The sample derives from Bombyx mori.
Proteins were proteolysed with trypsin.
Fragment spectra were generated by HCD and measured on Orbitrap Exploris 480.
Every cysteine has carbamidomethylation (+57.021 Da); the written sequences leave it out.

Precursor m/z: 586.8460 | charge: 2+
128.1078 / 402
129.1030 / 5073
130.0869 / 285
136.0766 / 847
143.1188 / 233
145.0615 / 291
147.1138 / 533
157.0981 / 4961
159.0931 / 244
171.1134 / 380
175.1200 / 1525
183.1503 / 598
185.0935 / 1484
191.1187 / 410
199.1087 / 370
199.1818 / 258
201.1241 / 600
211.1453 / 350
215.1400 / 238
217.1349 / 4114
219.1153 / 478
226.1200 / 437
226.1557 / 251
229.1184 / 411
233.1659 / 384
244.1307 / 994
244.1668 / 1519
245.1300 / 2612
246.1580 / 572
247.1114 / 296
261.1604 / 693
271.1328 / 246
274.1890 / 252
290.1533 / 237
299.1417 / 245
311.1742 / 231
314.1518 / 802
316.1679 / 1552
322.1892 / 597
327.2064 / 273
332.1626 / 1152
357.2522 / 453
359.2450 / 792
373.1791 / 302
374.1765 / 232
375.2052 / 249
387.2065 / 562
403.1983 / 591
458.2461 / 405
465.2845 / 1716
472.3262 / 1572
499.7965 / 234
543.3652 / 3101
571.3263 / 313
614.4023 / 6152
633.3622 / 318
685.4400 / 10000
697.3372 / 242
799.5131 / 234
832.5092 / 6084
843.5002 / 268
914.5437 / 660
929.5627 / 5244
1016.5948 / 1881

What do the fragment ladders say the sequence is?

The neutral mass calculated from the precursor m/z 586.8460 and charge 2+ is 1171.677 Da.

y series, C-terminal end first, starting from the mass of water plus a proton (19.018):
y1 175.1200: +156.1022 = R
y2 246.1580: +71.0380 = A
y3 359.2450: +113.0870 = L/I
y4 472.3262: +113.0812 = L/I
y5 543.3652: +71.0390 = A
y6 614.4023: +71.0371 = A
y7 685.4400: +71.0377 = A
y8 832.5092: +147.0692 = F
y9 929.5627: +97.0535 = P
y10 1016.5948: +87.0321 = S
What is left from the last y ion to MH+: 156.09 = maybe R, or G + V; order not shown

b fragments, read from the N-terminus, starting with one proton (1.007):
b 157.0981: +156.0908 = maybe R, or G + V; order not shown
b 244.1307: +87.0326 = S

Partial sequence: <156.0908>SPFAAALLAR. Leu and Ile weigh the same, so both are written L.

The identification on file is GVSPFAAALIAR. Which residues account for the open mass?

GV weighs 156.090, for the gap of 156.0908.
Peptide mass: 1171.671 Da (calculated).

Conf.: very high
Annotated peaks: 175.1200 is y1 | 246.1580 is y2 | 359.2450 is y3 | 472.3262 is y4 | 543.3652 is y5 | 614.4023 is y6 | 685.4400 is y7 | 832.5092 is y8 | 929.5627 is y9 | 465.2845 is y9²⁺ | 1016.5948 is y10 | 157.0981 is b2 | 244.1307 is b3 | 499.7965 is y10-H2O²⁺ | 226.1200 is b3-H2O | 129.1030 is a2 | 185.0935 is int. SP | 191.1187 is int. FA-CO | 217.1349 is int. PF-CO | 219.1153 is int. FA | 245.1300 is int. PF | 290.1533 is int. FAA | 314.1518 is int. SPF-H2O | 316.1679 is int. PFA | 327.2064 is int. AAAL | 332.1626 is int. SPF | 387.2065 is int. PFAA | 403.1983 is int. SPFA | 458.2461 is int. PFAAA | 571.3263 is int. PFAAAL